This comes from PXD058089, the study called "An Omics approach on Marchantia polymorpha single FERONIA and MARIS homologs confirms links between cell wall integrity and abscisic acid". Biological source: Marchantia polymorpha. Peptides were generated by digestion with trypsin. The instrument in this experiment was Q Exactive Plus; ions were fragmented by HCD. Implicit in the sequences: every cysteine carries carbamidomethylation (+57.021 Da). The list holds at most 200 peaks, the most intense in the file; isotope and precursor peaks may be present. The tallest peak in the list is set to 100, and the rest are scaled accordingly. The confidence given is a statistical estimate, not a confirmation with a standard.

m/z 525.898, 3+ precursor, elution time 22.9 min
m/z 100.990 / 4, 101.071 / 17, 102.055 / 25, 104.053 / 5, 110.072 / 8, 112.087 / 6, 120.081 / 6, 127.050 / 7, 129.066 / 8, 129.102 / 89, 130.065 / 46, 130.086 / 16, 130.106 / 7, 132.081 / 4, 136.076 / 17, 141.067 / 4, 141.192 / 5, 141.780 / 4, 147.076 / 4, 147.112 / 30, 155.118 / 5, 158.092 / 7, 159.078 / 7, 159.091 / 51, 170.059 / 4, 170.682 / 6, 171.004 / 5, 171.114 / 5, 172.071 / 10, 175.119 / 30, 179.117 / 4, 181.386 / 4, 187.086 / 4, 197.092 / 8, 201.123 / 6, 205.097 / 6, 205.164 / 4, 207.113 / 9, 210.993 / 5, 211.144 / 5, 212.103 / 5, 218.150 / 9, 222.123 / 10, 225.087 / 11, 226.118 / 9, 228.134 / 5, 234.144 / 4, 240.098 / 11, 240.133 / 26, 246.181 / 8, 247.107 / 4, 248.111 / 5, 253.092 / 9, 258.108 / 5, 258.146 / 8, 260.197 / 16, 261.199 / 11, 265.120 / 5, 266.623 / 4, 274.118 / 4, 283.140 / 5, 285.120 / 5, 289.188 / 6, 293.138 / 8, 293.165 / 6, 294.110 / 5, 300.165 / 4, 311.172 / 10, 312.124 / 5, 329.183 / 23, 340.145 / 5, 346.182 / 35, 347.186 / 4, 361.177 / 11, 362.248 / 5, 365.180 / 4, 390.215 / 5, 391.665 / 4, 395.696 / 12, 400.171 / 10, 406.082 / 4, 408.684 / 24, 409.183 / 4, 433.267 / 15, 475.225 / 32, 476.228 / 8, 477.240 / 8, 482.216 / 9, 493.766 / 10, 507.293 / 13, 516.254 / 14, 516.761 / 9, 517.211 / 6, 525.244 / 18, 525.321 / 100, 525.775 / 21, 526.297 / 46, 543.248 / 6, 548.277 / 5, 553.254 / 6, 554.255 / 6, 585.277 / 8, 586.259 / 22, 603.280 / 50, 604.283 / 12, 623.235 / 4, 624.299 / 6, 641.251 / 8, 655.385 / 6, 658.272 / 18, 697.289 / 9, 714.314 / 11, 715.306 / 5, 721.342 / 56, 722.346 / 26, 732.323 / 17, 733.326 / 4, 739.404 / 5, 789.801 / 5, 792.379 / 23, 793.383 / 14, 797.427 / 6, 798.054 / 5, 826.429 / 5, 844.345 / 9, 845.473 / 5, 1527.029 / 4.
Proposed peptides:
#1 GNKENDWEQEGNR | 99%
Formula: C63H94N22O26; Calculated monoisotopic mass: 1574.6710 Da; Matched intensity: 27%; Backbone bonds with an ion: 9 of 12; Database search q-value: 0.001; Protein: RRM domain-containing protein (AXG93_960s1100, A0A176VI03); Observed mass: 1574.672 Da; Order taken from the database: G1-N2, E4-N5, G11-N12
Peak identities: 101.071 (imm. Q), 102.055 (imm. E), 112.087 (imm. R-17), 158.092 (y1-17), 159.091 (imm. W), 172.071 (b2), 175.119 (y1), 283.140 (b3-17), 293.138 (y5-18^2), 300.165 (b3), 346.182 (y3), 347.186 (y3 13C), 475.225 (y4), 476.228 (y4 13C), 517.211 (y8^2), 543.248 (b5), 585.277 (y5-18), 586.259 (y5-17), 603.280 (y5), 604.283 (y5 13C), 641.251 (b6-17), 658.272 (b6), 714.314 (y6-18), 715.306 (y6-17), 732.323 (y6), 733.326 (y6 13C), 844.345 (b7)